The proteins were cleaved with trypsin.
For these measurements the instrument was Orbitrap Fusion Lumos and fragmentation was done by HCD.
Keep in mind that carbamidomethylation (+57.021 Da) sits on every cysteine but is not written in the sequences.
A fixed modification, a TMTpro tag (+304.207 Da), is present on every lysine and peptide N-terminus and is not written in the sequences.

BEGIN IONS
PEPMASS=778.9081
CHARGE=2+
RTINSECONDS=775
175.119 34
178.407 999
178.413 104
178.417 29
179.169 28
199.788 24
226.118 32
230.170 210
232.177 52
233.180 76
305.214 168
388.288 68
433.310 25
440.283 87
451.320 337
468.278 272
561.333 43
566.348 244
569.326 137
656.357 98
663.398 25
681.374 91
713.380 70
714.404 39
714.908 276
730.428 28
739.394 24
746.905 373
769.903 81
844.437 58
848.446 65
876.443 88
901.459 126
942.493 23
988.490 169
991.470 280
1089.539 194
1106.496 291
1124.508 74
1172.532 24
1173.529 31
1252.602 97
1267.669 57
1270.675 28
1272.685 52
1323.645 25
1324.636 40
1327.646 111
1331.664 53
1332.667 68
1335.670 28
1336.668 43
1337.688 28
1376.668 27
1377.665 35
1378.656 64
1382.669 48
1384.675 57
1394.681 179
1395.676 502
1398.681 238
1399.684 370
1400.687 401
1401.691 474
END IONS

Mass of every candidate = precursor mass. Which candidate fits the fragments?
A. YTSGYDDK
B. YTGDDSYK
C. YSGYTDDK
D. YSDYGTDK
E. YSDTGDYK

A. Matched b and y ions stand at 14 for A, 6 for B, 8 for C, 6 for D and 4 for E.

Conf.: confident, 99%
Marked peaks: intact tag 305.214, y1-H2O 433.310, a1 440.283, y1 451.320, b1 468.278, y2 566.348, b2 569.326, b3 656.357, y3 681.374, b4 713.380, parent-H2O++ 769.903, y4 844.437, a5 848.446, b5 876.443, y5 901.459, y6 988.490, b6 991.470, y7 1089.539, b7 1106.496